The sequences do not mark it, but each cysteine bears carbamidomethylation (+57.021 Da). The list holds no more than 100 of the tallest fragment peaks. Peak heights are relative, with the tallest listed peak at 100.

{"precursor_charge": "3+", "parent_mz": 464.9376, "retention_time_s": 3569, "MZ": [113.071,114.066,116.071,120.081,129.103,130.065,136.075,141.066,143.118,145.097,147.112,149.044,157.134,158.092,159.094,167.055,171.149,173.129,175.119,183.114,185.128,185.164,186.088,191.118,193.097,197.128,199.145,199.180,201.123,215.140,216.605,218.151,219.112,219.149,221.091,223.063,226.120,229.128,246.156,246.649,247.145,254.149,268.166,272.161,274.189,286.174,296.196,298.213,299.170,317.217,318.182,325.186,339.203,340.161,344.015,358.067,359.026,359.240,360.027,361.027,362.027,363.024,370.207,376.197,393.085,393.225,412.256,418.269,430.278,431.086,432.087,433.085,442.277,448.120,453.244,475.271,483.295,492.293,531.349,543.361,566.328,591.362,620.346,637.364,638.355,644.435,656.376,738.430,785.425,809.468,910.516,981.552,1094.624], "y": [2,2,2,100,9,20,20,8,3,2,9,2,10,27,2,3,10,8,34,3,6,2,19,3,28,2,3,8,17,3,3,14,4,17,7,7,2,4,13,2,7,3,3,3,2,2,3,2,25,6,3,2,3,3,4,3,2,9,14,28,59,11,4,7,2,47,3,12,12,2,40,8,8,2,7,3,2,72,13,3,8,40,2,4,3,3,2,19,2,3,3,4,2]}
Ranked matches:
1) NAILATAFVVFAR	99%
Mods: none; Molecular formula: C66H105N17O16; Calculated monoisotopic mass: 1391.7925 Da; Precursor error: -1.1 ppm; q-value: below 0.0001; Protein match: TetR family transcriptional regulator (FRAAL3943, Q0RIS9); Position in protein: 38-50; Taxon: Frankia alni; Stretches of unproven order: N1-A2
Identified fragments: 120.081 Imm-F; 157.134 internal-AI-CO; 158.092 a2; 159.094 a2 iso1; 171.149 internal-VV-CO; 175.119 y1; 185.128 internal-AI; 186.088 b2; 191.118 internal-AF-CO; 199.145 internal-VV; 219.112 internal-AF; 219.149 internal-FV-CO; 229.128 y2-NH3; 246.156 y2; 246.649 y4^2+; 247.145 internal-FV; 268.166 internal-LAT-H2O; 286.174 internal-LAT; 298.213 internal-AIL; 299.170 b3; 318.182 internal-AFV; 376.197 y3-NH3; 393.225 y3; 412.256 b4; 475.271 y4-NH3; 483.295 b5; 492.293 y4; 566.328 b6-H2O; 591.362 y5; 637.364 b7-H2O; 638.355 b7-NH3; 738.430 y6; 785.425 b8-NH3; 809.468 y7; 910.516 y8; 981.552 y9

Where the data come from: Sample source (organism): Frankia alni ACN14a. Recorded for this sample: strain: ACN14a. Digestion protease: trypsin. Data acquired on Q Exactive.